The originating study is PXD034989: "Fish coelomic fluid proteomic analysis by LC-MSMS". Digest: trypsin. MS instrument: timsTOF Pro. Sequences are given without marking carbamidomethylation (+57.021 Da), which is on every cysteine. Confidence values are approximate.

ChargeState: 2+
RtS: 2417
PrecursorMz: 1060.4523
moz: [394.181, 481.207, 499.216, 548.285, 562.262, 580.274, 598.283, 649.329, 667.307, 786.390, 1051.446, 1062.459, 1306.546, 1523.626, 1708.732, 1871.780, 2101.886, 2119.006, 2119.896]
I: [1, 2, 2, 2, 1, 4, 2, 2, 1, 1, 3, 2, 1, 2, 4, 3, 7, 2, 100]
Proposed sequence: FTYSVSEDGCTSHTGTWGK
Est. probability: 90%
Runners-up: none found
Share of listed intensity explained: 91%
Cleavages seen: 8 of 18
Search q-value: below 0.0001
Precursor neutral mass: 2118.890 Da
Fragment matches: 2119.90: prec, 1708.73: y16, 580.27: b5-H2O, 1871.78: y17, 1051.45: prec-H2O++, 481.21: b4-H2O, 548.29: y5, 499.22: b4, 649.33: y6, 598.28: b5, 667.31: b6-H2O, 1306.55: y12, 394.18: b3-H2O, 786.39: y7